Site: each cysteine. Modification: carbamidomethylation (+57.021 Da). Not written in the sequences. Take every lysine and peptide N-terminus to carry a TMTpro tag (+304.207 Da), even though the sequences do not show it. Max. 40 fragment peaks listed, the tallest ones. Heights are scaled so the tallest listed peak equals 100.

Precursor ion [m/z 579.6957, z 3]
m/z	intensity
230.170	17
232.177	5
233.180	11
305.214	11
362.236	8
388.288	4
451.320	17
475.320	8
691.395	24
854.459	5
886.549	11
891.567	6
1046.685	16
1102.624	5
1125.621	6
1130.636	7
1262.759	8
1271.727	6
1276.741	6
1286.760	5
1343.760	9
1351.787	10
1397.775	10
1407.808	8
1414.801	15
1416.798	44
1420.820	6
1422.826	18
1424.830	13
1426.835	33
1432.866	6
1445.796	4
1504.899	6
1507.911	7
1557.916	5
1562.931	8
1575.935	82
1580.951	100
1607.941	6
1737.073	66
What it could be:
  GITDYKK (90%)
Mods: only the fixed ones | Elemental formula: C61[13C]21H136N12[15N]6O21 | Calculated monoisotopic mass: 1736.0654 Da | Precursor mass error: -0.1 ppm | Backbone bonds with an ion: 5 of 6 | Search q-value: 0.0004 | Source protein: Voltage-dependent calcium channel subunit alpha-2/delta-1 (CACNA2D1, A0A9F2WE81) | Residues the ladder does not order: T3-D4
Peak identities:
- 305.21: tag ion
- 362.24: b(1)
- 451.32: y(1)
- 475.32: b(2)
- 691.40: b(4)
- 854.46: b(5)
- 1046.69: y(3)
- 1262.76: y(5)
- 1286.76: b(6)
- 1737.07: prec

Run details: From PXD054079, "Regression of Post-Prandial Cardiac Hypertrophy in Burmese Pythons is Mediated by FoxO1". Sample: Python bivittatus. Recorded for this sample: material: heart ventricle tissue; mixed: pooled feeding timepoints (TMT multiplex). Proteolytic enzyme: trypsin. Data were collected on Q Exactive HF-X. Peaks come from MaxQuant's processed lists, in which most multiply charged fragments are given as 1+.